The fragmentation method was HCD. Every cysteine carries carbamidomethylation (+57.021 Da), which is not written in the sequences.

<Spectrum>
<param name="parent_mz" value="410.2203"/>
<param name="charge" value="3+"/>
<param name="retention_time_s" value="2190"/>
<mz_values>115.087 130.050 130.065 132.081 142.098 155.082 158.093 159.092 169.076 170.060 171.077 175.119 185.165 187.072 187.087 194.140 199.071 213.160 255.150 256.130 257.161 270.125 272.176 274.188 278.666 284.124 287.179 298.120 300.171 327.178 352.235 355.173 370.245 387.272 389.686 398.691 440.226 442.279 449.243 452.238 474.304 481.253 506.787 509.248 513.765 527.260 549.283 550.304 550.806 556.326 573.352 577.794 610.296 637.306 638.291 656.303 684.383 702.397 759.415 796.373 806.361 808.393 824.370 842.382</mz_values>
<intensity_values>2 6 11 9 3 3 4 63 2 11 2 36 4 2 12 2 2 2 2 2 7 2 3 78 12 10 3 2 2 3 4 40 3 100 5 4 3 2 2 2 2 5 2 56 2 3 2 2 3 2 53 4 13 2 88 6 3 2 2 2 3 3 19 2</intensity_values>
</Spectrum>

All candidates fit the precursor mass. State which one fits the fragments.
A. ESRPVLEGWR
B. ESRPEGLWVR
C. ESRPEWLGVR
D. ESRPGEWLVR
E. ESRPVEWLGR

D, that is, ESRPGEWLVR.

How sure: 0.99
Fragment matches: y3 387.272 | b6-H2O 638.291 | y2 274.188 | W immonium 159.092 | b5-H2O 509.248 | y4 573.352 | b3-H2O 355.173 | y1 175.119 | b7-H2O 824.370 | y4-NH3++ 278.666 | internal PGE 284.124 | y2-NH3 257.161 | b6 656.303 | internal LV-CO 185.165 | y1-NH3 158.093 | internal PG 155.082 | y3-NH3 370.245 | internal WL-CO 272.176 | b5 527.260 | y5-H2O 684.383 | internal RPGE 440.226 | y9++ isotope 550.806 | y4++ 287.179 | internal WL 300.171 | internal LV 213.160 | y9++ 550.304 | y4-NH3 556.326 | y3++ 194.140 | y6 759.415 | y8++ 506.787 | y5 702.397 | internal GE 187.072 | b7 842.382 | b2-H2O 199.071